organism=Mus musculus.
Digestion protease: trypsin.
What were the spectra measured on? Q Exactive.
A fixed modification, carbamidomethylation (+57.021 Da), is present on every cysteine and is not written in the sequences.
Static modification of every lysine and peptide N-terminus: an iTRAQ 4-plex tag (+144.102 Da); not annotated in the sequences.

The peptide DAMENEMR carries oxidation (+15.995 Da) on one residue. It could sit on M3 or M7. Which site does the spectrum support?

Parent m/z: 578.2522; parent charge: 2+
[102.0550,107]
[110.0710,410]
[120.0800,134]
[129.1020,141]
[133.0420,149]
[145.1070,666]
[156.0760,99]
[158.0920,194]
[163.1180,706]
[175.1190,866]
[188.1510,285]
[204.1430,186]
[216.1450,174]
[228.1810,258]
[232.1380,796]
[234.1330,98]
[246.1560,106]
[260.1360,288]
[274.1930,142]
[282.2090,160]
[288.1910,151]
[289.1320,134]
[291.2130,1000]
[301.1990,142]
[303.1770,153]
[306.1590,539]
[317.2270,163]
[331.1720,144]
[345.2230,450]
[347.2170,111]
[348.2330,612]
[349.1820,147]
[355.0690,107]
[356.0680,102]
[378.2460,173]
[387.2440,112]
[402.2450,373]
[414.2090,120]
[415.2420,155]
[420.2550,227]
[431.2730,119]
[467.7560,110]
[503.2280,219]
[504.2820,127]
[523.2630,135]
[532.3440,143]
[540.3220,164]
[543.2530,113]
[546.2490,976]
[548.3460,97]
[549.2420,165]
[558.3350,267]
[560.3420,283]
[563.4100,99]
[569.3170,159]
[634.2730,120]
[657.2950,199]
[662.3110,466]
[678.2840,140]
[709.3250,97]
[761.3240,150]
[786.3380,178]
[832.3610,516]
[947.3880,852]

Modified at M3: DAM(ox)ENEMR. M3, not M7, is consistent with y2 at 306.1590, y4 at 549.2420 and y5 at 678.2840.

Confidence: fairly high
Explained peaks:
  175.1190 y1
  306.1590 y2
  549.2420 y4
  678.2840 y5
  260.1360 b1
  331.1720 b2
  158.0920 y1-NH3
  289.1320 y2-NH3
  761.3240 y6-CH4SO
  832.3610 y7-CH4SO
  414.2090 b3-CH4SO
  543.2530 b4-CH4SO
  657.2950 b5-CH4SO
  786.3380 b6-CH4SO
  232.1380 a1
  303.1770 a2
  546.2490 prec-CH4SO^2
  102.0550 immonium E